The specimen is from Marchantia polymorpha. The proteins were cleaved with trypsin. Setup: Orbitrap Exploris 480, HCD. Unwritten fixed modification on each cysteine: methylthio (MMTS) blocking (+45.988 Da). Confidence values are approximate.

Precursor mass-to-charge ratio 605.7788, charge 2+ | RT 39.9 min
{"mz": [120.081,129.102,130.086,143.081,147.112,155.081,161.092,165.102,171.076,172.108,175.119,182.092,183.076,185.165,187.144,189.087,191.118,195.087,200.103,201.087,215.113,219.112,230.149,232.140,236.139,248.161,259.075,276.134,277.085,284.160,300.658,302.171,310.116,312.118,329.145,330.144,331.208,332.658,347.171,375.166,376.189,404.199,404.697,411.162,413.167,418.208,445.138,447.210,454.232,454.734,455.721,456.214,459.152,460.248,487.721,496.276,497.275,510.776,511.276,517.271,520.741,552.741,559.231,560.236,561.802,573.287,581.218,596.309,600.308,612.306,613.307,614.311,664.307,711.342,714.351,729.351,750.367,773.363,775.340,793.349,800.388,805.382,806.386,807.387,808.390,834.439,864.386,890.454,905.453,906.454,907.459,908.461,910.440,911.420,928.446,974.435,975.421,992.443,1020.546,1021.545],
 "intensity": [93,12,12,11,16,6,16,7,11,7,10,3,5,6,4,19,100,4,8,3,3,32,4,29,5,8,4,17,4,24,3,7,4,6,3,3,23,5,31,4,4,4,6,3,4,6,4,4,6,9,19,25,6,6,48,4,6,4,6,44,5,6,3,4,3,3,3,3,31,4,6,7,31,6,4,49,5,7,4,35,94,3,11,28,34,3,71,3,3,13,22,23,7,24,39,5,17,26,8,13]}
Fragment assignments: 175.119 y1+, 232.140 y2+, 331.208 y3+, 460.248 y4+, 517.271 y5+, 664.307 y6+, 332.658 y6++, 793.349 y7+, 864.386 y8+, 992.443 y9+, 219.112 b2+, 347.171 b3+, 418.208 b4+, 215.113 y2-NH3+, 600.308 y6-CH4SO+, 300.658 y6-CH4SO++, 729.351 y7-CH4SO+, 775.340 y7-H2O+, 800.388 y8-CH4SO+, 928.446 y9-CH4SO+, 974.435 y9-H2O+, 975.421 y9-NH3+, 487.721 y9-H2O++, 330.144 b3-NH3+, 191.118 a2+, 172.108 int. QA-CO, 183.076 int. AE-H2O, 200.103 int. QA, 201.087 int. AE, 259.075 int. EM(+15.99)-H2O, 276.134 int. FQ, 277.085 int. EM(+15.99), 329.145 int. QAE, 120.081 immonium F
Top hit: AFQAEM(+15.99)GEVGR
Confidence: 99%
Close rivals: none in contention
Mods: oxidation on M6
Mass error: -1.5 ppm
Share of listed intensity explained: 61%
Backbone bonds with an ion: 9 of 10
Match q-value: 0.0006
Precursor neutral mass: 1209.543 Da
Order taken from the database: A1-F2